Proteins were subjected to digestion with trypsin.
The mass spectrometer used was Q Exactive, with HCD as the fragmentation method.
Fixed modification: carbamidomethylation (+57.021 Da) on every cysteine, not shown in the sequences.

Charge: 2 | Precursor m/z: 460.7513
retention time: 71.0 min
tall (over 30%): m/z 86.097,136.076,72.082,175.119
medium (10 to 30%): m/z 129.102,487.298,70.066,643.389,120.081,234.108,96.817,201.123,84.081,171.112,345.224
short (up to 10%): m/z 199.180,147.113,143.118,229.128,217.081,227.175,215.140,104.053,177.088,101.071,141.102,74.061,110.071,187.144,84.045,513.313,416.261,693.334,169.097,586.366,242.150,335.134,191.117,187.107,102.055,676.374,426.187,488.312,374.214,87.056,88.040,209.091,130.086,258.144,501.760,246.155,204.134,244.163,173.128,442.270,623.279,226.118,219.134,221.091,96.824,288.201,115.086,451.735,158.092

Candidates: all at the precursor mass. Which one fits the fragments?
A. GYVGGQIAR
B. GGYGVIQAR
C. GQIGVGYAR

Answer: B
Looking at matched b and y ions, we get 4 for A, 7 for B and 2 for C.

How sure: 0.99
Assigned peaks: 72.082 [imm. V] | 84.045 [imm. Q-17] | 86.097 [imm. L/I] | 87.056 [a2] | 101.071 [imm. Q] | 136.076 [imm. Y] | 158.092 [y1-17] | 175.119 [y1] | 221.091 [int(GY)] | 229.128 [y2-17] | 242.150 [int(IQ)] | 246.155 [y2] | 335.134 [b4] | 374.214 [y3] | 487.298 [y4] | 586.366 [y5] | 643.389 [y6]